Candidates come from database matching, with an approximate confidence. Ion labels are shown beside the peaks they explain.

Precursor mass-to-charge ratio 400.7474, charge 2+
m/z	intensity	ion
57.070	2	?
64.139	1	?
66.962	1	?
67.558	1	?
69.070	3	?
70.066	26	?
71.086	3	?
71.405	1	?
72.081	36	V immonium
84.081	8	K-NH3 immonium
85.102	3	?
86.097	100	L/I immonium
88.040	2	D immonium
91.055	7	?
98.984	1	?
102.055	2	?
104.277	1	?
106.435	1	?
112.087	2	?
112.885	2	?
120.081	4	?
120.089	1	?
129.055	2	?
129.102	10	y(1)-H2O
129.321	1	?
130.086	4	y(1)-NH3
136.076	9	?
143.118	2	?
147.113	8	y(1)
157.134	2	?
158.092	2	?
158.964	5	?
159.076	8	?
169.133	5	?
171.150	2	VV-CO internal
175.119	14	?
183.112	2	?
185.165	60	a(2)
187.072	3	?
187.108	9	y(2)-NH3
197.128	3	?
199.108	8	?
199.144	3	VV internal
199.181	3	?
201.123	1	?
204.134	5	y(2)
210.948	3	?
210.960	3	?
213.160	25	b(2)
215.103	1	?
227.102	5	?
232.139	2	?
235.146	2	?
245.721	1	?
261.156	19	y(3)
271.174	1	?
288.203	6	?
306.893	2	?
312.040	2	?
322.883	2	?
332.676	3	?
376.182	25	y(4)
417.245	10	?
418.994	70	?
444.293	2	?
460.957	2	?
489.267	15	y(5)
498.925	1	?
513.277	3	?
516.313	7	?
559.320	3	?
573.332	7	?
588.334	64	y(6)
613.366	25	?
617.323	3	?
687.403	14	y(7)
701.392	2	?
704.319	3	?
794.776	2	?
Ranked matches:
- IVVIDGGK, 99%
Elemental formula: C36H65N9O11
Precursor error: -0.1 ppm
Matched intensity: 57%
Backbone bonds with an ion: 7 of 7
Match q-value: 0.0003
From protein: ABC efflux transporter, ATP-binding protein, Drug Exporter-1 (DrugE1) Family (drrA, A0A060HE54)
Location: 209-216
Observed mass: 799.480 Da
Order not shown by the fragments: none

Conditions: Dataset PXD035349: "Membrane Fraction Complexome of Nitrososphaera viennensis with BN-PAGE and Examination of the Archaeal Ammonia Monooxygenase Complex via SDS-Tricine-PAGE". The sample comes from Nitrososphaera viennensis EN76. Sample details: strain: EN76; material: membrane fraction; medium: freshwater medium with ammonium chloride and pyruvate; setting: continuous bioreactor culture; extract: n-dodecyl-beta-D-maltoside solubilised membrane proteins, gel bands. For digestion, trypsin was used. Tandem mass spectra were obtained on Q Exactive HF. Fragments with a clear isotope pattern were recalculated as singly charged ions.